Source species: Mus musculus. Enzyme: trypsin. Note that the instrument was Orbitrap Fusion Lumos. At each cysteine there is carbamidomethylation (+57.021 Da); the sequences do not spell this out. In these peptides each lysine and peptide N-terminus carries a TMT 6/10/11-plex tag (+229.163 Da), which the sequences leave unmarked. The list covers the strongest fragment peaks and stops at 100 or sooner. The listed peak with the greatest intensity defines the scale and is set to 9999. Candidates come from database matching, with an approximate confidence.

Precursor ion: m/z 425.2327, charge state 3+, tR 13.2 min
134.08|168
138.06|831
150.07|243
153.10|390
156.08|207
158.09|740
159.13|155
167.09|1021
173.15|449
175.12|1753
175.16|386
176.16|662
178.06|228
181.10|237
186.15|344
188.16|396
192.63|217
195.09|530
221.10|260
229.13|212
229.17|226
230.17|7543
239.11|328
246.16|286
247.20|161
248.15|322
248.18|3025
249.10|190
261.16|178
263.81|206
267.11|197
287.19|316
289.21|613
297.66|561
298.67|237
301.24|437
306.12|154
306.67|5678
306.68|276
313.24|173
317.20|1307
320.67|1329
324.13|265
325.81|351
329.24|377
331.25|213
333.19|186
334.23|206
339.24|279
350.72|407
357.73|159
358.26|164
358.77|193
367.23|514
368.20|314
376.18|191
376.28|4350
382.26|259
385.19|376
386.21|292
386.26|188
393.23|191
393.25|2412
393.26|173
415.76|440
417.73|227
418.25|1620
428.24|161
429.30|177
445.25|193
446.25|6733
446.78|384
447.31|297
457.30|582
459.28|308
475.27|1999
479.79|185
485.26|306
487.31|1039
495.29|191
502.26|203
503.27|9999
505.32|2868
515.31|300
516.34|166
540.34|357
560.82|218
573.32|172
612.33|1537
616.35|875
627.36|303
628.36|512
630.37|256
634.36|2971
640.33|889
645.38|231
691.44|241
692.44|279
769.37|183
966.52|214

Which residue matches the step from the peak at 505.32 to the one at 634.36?
Observed 129.04, residue mass 129.04, matched to glutamate (E).

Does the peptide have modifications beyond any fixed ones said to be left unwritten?
None to report.

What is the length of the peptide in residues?
The peptide has 7 residues.

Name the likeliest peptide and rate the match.
SEGHEEK
Conf.: almost certain, 99%

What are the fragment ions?
y1 376.28; y2 505.32; y3 634.36; y4++ 386.21; b1 317.20; b2 446.25; b3 503.27; b4 640.33; b4++ 320.67; b5 769.37; b5++ 385.19; y1-H2O 358.26; y2-H2O 487.31; y3-H2O 616.35; b2-H2O 428.24; b3-H2O 485.26; b5-H2O++ 376.18; a1 289.21; a2 418.25; a3 475.27; a4 612.33; int. GH-CO 167.09; int. GH 195.09; int. HE-CO 239.11; int. HE-H2O 249.10; int. HE 267.11; int. EGH-H2O 306.12; int. EGH 324.13; tag ion 230.17